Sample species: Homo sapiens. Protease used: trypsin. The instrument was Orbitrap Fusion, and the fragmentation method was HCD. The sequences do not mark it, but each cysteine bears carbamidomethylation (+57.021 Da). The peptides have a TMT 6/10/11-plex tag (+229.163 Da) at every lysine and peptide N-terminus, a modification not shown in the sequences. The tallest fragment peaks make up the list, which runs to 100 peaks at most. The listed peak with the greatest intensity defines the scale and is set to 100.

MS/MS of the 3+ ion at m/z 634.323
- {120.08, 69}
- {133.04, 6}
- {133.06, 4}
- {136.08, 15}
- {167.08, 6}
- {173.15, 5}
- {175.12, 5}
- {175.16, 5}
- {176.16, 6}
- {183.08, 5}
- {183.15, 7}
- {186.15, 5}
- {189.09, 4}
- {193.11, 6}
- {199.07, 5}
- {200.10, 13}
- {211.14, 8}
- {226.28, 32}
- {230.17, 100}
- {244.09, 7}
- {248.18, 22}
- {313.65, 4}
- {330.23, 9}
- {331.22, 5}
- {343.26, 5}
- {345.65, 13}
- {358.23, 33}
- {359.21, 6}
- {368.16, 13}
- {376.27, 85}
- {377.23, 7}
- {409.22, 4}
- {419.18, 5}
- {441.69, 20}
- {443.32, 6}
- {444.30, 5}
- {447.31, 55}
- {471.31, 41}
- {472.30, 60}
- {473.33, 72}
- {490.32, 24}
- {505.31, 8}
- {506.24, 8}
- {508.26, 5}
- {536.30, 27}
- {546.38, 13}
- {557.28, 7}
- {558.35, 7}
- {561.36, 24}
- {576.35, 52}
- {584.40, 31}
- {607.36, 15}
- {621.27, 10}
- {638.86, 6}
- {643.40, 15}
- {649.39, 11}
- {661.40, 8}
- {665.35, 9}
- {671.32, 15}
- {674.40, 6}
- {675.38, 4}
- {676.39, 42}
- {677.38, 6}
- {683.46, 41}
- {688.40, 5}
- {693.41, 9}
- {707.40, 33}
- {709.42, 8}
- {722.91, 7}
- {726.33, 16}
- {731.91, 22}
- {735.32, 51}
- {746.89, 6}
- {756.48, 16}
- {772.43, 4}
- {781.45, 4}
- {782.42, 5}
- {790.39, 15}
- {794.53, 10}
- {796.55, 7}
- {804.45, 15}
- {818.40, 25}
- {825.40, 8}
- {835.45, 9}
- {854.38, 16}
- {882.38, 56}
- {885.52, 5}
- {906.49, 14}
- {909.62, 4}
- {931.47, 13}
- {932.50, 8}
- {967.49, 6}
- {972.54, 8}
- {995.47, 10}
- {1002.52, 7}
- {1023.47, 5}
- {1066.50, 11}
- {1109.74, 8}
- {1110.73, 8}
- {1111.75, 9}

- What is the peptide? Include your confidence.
  - EM(+15.99)DNFLAQMEAK, probability 99%

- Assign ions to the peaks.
  376.27 [y1], 447.31 [y2], 576.35 [y3], 707.40 [y4], 835.45 [y5], 906.49 [y6], 359.21 [b1], 506.24 [b2], 621.27 [b3], 735.32 [b4], 882.38 [b5], 995.47 [b6], 1066.50 [b7], 558.35 [y3-18], 409.22 [y5-18(2+)], 671.32 [b4-64], 931.47 [b6-64], 331.22 [a1], 120.08 [imm. F], 230.17 [intact tag]

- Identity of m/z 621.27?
  Ion b3 is the peak at m/z 621.27: the first 3 residues (EMD), charge 1+.

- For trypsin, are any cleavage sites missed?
  The peptide contains none.

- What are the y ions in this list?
  y1, y2, y3, y4, y5 and y6.

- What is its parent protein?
  DnaJ homolog subfamily C member 9 (DNAJC9, Q8WXX5), residues 230 to 241.